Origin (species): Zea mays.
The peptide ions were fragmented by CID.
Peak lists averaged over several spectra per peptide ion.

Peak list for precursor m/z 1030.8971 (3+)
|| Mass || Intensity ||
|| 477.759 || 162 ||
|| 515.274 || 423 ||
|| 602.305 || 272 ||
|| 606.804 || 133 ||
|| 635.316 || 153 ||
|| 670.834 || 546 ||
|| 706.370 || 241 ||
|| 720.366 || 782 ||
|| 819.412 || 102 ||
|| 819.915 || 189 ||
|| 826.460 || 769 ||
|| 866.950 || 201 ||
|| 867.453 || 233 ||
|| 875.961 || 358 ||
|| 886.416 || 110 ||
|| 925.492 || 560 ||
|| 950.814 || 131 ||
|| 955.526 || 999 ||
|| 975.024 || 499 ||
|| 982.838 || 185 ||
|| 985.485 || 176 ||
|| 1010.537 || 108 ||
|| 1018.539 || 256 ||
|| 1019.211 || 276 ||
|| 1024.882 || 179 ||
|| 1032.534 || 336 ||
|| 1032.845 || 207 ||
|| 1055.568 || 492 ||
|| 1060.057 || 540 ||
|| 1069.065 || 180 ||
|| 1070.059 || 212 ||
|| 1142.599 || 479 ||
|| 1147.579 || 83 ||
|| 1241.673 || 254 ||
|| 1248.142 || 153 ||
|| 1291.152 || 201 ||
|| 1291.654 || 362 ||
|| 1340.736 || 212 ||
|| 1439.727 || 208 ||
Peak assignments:
606.804: b11^2
635.316: b12^2
670.834: b13^2
720.366: b14^2
819.412: b16^2
819.915: b16^2 isotope
826.460: y16^2
866.950: b17-18^2
867.453: b17-18^2 isotope
875.961: b17^2
886.416: b8
925.492: b18^2
975.024: b19^2
985.485: b9
1018.539: b20^2
1024.882: parent-18^3
1055.568: y10
1060.057: b21-18^2
1069.065: b21^2
1142.599: y11
1241.673: y12
1340.736: y13
1439.727: b14
Candidate sequences:
1) YGHNGLMLVQVGAVPTIVVSTPQAAEAVLR | 0.90
Chemical formula: C138H228N38O40S
Protein: 3-hydroxyindolin-2-one monooxygenase (CYP71C1, Q43250)
Position in protein: 87-116
Species: Zea mays